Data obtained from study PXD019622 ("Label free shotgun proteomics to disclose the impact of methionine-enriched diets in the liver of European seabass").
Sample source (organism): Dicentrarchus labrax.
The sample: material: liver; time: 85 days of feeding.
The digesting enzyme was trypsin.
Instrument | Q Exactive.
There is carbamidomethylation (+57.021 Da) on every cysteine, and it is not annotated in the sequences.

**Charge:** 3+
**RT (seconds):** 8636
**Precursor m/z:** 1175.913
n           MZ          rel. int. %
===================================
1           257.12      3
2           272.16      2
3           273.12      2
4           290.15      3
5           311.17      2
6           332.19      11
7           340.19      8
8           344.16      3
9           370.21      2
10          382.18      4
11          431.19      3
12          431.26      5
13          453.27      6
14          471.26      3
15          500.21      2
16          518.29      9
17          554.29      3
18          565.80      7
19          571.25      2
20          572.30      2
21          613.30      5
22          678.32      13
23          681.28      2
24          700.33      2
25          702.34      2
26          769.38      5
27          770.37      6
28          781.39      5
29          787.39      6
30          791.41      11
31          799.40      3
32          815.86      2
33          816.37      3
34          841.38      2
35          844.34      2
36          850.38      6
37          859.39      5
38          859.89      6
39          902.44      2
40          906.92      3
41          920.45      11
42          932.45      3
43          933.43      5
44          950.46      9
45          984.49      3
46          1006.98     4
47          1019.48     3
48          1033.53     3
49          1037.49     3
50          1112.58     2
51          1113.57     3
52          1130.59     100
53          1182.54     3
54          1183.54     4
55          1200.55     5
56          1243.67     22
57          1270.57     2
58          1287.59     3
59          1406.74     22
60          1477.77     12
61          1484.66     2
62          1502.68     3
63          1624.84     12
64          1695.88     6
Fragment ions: int. QQ 257.12, int. SLA 272.16, int. GNT 273.12, int. AFA 290.15, y3 332.19, int. PLE 340.19, int. SQQ 344.16, b4 370.21, int. FAY 382.18, int. SSQQ 431.19, y4 431.26, int. LPLE 453.27, b5 471.26, y5 518.29, b6-H2O 554.29, y10++ 565.80, b6 572.30, int. PLELC 613.30, y6 678.32, int. PLELCS 700.33, b9-H2O 769.38, b9-NH3 770.37, b9 787.39, y7 791.41, y8-H2O 902.44, y8 920.45, b10-H2O 932.45, b10-NH3 933.43, b10 950.46, b11-H2O 1019.48, y9 1033.53, b11 1037.49, y10-H2O 1112.58, y10 1130.59, b12-H2O 1182.54, b12-H2O 13C 1183.54, b12 1200.55, y11 1243.67, b13 1287.59, y12 1406.74, y13 1477.77, b15-H2O 1484.66, b15 1502.68, y14 1624.84, y15 1695.88
Leading candidate: VVGNTTSGAYSYSSQQSLAFAYLPLELCSVGQK 99%
Mods: only the fixed ones
Formula: C156H241N39O52S
Calculated mass: 3524.7134 Da
Share of listed intensity explained: 86%
Bond coverage: 22 of 32
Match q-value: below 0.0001
Taxon: Dicentrarchus labrax
Order not shown by the fragments: V1-N4, S7-A9, S14-Q15, Q16-L18, G31-K33